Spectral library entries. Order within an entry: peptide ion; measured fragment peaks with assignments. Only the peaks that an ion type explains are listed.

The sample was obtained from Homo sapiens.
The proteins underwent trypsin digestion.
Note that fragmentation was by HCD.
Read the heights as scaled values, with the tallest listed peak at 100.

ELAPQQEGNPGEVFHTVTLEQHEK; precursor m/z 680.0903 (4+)
1. 1368.73	8.1 (y(11))
2. 1221.64	12.3 (y(10))
3. 1084.57	24.2 (y(9))
4. 983.53	12.0 (y(8))
5. 967.47	10.2 (b(9))
6. 961.48	15.9 (y(17)++)
7. 884.45	22.1 (y(7))
8. 875.95	100.0 (y(15)++)
9. 866.95	16.0 (y(15)-H2O++)
10. 827.42	33.5 (y(14)++)
11. 825.75	10.5 (y(22)+++)
12. 818.41	9.0 (y(14)-H2O++)
13. 802.06	32.3 (y(21)+++)
14. 798.92	10.8 (y(13)++)
15. 734.39	15.3 (y(12)++)
16. 684.86	12.3 (y(11)++)
17. 670.33	8.5 (y(5))
18. 667.34	8.6 (b(6))
19. 654.29	23.1 (PQQEGN internal)
20. 611.31	12.9 (y(10)++)
21. 584.30	52.1 (y(15)+++)
22. 540.25	9.9 (PQQEG internal)
23. 483.22	19.6 (PQQE internal)
24. 354.18	26.0 (PQQ internal)
25. 314.18	11.4 (b(3))
26. 284.13	8.8 (PGE internal)
27. 243.14	23.0 (b(2))
28. 226.12	28.7 (PQ internal)
29. 225.13	10.9 (b(2)-H2O)
30. 215.14	40.1 (a(2))
31. 172.07	8.6 (GN internal)
32. 120.08	8.0 (imm(F))
33. 110.07	11.1 (imm(H))
P(correct): 0.99

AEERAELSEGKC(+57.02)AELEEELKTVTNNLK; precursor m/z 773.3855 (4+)
1. 1200.58	12.9 (b(11))
2. 1087.50	10.2 (b(19)++)
3. 1072.49	37.3 (b(10))
4. 1030.96	28.9 (b(18)++)
5. 1015.47	44.8 (b(9))
6. 987.47	9.3 (a(9))
7. 966.44	16.2 (b(17)++)
8. 945.98	23.2 (y(16)++)
9. 917.54	28.9 (y(8))
10. 901.92	18.2 (b(16)++)
11. 886.43	25.6 (b(8))
12. 865.96	19.3 (y(15)++)
13. 837.39	14.2 (b(15)++)
14. 799.39	27.8 (b(7))
15. 789.45	68.2 (y(7))
16. 780.85	17.9 (b(14)++)
17. 769.38	13.1 (prec-NH3++++ 13C)
18. 769.13	13.7 (prec-NH3++++)
19. 688.40	22.5 (y(6))
20. 686.31	27.7 (b(6))
21. 680.81	10.9 (b(12)++)
22. 589.33	24.5 (y(5))
23. 488.28	10.1 (y(4))
24. 459.27	14.9 (y(8)++)
25. 361.12	15.2 (C(+57.02)AE internal)
26. 260.20	10.9 (y(2))
27. 186.12	21.8 (GK internal)
28. 147.11	22.7 (y(1))
29. 130.09	9.0 (y(1)-NH3)
30. 129.10	100.0 (y(1)-H2O)
P(correct): 0.99